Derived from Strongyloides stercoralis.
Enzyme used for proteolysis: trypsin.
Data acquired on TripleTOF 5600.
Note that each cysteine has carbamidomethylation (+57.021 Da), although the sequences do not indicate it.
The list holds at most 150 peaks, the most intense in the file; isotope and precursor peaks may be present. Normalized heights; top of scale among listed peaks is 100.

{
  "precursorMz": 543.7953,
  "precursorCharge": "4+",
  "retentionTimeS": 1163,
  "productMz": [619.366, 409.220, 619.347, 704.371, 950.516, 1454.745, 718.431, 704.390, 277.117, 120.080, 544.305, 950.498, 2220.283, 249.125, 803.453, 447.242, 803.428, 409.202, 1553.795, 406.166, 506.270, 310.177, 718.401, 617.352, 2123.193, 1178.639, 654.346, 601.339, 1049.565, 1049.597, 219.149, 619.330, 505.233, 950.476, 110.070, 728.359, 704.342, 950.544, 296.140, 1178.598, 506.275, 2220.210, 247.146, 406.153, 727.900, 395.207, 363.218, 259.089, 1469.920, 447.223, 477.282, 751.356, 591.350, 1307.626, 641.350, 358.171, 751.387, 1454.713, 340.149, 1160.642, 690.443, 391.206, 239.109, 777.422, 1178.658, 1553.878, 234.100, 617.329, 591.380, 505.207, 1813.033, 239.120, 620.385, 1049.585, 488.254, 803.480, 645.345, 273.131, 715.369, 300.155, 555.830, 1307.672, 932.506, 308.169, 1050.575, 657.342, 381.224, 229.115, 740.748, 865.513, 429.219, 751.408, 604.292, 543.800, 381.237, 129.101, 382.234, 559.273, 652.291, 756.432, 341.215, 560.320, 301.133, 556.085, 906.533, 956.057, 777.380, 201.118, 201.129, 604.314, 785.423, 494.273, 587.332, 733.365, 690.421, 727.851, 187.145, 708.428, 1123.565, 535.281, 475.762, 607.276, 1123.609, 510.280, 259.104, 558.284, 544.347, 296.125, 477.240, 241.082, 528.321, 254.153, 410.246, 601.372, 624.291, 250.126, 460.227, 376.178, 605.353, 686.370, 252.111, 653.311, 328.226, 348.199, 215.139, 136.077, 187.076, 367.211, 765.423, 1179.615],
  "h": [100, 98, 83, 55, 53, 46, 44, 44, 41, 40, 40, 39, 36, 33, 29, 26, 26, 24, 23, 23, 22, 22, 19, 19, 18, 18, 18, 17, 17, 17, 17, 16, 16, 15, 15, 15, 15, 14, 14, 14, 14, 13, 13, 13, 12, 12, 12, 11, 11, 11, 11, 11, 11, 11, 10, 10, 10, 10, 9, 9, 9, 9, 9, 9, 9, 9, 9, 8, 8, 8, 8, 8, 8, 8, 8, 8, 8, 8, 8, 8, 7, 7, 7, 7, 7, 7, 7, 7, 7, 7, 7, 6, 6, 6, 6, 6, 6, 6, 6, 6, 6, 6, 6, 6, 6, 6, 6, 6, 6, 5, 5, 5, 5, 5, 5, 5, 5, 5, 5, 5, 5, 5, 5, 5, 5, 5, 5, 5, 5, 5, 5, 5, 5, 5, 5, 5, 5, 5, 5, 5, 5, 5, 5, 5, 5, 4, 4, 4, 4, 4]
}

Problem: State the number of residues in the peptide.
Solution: 19 residues in total.

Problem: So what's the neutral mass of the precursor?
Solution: Evaluating 4 × (m/z − 1.00728) gives 2171.152 Da.

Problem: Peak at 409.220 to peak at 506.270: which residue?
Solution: The peaks are 97.050 apart, matching proline (P) with residue mass 97.053.

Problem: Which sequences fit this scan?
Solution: HTGIPLVFEEVFVSGIHYK 99%

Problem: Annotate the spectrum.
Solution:
mz,ion
310.177,y_2 +YK
447.242,y_3 +H
560.320,y_4 +I
617.329,y_5 +G
704.371,y_6 +S
803.453,y_7 +V
950.516,y_8 +F
475.762,y_8^2
1049.585,y_9 +V
1178.639,y_10 +E
1307.672,y_11 +E
654.346,y_11^2
1454.745,y_12 +F
1553.795,y_13 +V
777.422,y_13^2
645.345,y_17^3
296.140,b_3 +HTG
409.220,b_4 +I
506.270,b_5 +P
619.347,b_6 +L
718.431,b_7 +V
865.513,b_8 +F
1123.565,b_10 +EE
686.370,y_6-H2O
785.423,y_7-H2O
932.506,y_8-H2O
391.206,b_4-H2O
488.254,b_5-H2O
601.339,b_6-H2O
381.224,a_4
543.800,parent^4
395.207,SGIH internal
406.166,FEE internal
505.233,VFEE internal
715.369,PLVFEE internal
110.070,imm H
120.080,imm F
136.077,imm Y